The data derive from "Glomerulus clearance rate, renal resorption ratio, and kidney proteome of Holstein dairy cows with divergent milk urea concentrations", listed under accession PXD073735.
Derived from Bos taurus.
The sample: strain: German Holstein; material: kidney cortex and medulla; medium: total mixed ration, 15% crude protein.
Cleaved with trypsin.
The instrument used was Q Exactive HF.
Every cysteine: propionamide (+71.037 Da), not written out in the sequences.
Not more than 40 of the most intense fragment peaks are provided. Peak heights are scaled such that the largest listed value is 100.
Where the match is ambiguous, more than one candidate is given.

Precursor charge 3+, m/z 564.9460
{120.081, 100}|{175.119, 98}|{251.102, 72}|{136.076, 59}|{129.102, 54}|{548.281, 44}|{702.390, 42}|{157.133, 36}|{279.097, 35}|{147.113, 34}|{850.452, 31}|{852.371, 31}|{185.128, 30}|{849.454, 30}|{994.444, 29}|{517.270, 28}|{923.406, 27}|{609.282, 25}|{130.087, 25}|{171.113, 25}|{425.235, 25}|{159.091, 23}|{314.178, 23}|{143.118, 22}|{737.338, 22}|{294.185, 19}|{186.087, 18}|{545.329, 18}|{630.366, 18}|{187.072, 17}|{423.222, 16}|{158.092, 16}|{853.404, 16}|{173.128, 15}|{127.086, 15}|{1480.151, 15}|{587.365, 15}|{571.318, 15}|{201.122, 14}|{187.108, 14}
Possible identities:
- VAAWSALAADQADFEK: 0.99
Molecular formula: C76H113N19O25 | Mass error: +0.4 ppm | Cleavages seen: 8 of 15 | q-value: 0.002 | Order taken from the database: V1-A2, A3-L7, A12-D13, F14-E15
Identified fragments:
imm F	120.08
y1-H2O	129.10
y1-NH3	130.09
a2	143.12
y1	147.11
imm W	159.09
b2	171.11
y3	423.22
y5	609.28
y6	737.34
y7	852.37
y8	923.41
y9	994.44